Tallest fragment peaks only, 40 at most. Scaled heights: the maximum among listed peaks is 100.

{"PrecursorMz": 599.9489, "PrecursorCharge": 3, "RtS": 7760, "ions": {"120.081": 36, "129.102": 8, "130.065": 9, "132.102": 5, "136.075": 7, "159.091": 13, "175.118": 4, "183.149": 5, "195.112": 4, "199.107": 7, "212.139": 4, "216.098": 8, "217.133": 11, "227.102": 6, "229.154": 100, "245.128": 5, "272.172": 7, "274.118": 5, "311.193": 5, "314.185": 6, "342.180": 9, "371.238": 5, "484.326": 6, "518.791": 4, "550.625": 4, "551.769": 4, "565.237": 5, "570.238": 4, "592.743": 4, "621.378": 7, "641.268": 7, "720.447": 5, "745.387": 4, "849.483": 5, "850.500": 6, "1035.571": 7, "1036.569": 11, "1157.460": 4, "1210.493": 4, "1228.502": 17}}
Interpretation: SQC[Carbamidomethyl]LEDHTWAPPFPI
Confidence: 75%
Competing matches: something else (prob. 25%)
Matched peaks:
120.081,imm(F)
132.102,y1
159.091,imm(W)
195.112,int(PP)
216.098,b2
217.133,int(PF-CO)
229.154,y2
245.128,int(PF)
342.180,int(PPF)
1157.460,b9
1210.493,b10-H2O
1228.502,b10

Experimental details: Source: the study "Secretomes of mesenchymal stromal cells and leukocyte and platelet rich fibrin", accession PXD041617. Biological source: Homo sapiens. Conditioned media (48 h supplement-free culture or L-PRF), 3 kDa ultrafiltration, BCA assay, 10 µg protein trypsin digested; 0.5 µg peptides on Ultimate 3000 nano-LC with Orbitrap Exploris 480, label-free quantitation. Protein cleavage by trypsin. Fragmentation was carried out by HCD.